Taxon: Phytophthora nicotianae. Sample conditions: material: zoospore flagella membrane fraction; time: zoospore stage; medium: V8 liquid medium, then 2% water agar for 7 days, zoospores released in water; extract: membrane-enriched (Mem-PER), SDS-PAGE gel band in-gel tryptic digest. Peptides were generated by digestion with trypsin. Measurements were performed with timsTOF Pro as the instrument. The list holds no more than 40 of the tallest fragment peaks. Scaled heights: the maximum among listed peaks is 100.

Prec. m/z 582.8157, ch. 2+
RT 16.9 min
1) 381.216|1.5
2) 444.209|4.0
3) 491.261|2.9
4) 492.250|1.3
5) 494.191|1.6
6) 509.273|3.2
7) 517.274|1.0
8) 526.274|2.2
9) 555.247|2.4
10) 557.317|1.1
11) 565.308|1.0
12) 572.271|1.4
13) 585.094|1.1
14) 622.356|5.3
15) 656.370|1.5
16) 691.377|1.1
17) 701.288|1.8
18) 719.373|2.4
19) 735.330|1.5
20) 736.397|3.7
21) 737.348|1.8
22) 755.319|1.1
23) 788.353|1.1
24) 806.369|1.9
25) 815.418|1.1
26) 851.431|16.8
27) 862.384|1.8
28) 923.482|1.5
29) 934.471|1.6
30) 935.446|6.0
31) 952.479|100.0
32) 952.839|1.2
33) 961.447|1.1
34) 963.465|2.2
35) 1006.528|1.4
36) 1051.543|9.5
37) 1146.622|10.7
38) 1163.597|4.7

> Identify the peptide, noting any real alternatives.
IVTDNLQYAK [near certain, 99%]

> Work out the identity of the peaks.
381.216 (y3); 509.273 (y4); 622.356 (y5); 736.397 (y6); 851.431 (y7); 952.479 (y8); 1051.543 (y9); 526.274 (y9(2+)); 656.370 (b6); 491.261 (y4-H2O); 492.250 (y4-NH3); 719.373 (y6-NH3); 934.471 (y8-H2O); 935.446 (y8-NH3); 517.274 (y9-H2O(2+)); 444.209 (internal TDNL)